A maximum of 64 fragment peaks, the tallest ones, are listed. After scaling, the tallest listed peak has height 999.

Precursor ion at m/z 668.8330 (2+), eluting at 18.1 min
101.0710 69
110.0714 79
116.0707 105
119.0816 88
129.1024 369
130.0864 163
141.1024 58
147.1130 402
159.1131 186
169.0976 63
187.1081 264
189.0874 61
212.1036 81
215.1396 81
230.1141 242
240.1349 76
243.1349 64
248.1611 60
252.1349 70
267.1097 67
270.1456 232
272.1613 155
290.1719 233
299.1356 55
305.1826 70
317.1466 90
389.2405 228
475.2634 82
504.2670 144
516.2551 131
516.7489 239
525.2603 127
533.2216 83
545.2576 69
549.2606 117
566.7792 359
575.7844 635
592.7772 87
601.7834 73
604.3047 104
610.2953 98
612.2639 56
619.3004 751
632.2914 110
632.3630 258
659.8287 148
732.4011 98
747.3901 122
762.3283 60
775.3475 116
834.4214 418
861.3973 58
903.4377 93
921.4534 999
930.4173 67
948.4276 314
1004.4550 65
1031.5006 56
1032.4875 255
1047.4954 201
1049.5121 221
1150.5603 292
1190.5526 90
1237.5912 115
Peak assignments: y1 +K at 147.1130, y2 +E(me) at 290.1719, y3 +V at 389.2405, y4 +D at 504.2670, y5 +K at 632.3630, y6 +D at 747.3901, y7 +S at 834.4214, y8 +S at 921.4534, y9 +Q at 1049.5121, y9++ at 525.2603, y10 +T at 1150.5603, y10++ at 575.7844, y11 +S at 1237.5912, y11++ at 619.3004, b2 +VS at 187.1081, b9 at 948.4276, b10 +V at 1047.4954, b11 +E(me) at 1190.5526, y1-H2O at 129.1024, y1-NH3 at 130.0864, y2-H2O at 272.1613, y8-H2O at 903.4377, y9-H2O at 1031.5006, y9-NH3 at 1032.4875, y9-H2O++ at 516.2551, y9-NH3++ at 516.7489, y10-H2O++ at 566.7792, y11-H2O++ at 610.2953, b2-H2O at 169.0976, b3-H2O at 270.1456, b9-H2O at 930.4173, a2 at 159.1131, parent-H2O++ at 659.8287, int. ST at 189.0874, int. TQ-H2O at 212.1036, int. VE(me)-CO at 215.1396, int. TQ at 230.1141, int. VE(me) at 243.1349, int. STQ-H2O at 299.1356, int. STQ at 317.1466, immonium Q at 101.0710
ID: VSTQSSDKDVE(me)K (prob. 0.90)
PTMs: methylation on E11
Precursor mass error: -0.3 ppm
Matched intensity: 83%
Bonds covered: 11 of 11
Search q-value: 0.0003
Neutral mass: 1335.651 Da

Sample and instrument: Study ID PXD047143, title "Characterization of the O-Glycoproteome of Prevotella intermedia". The sample derives from Prevotella intermedia ATCC 25611 = DSM 20706. Cells lysed and fractionated; SDS-PAGE into 12 gel segments, in-gel trypsin digestion; Dionex UHPLC with Orbitrap Fusion Lumos, FAIMS, HCD/CID/ETD/EThcD. Experimental condition: strain: ATCC 25611. The protease here was trypsin. The mass spectrometer used for acquisition was Orbitrap Fusion Lumos.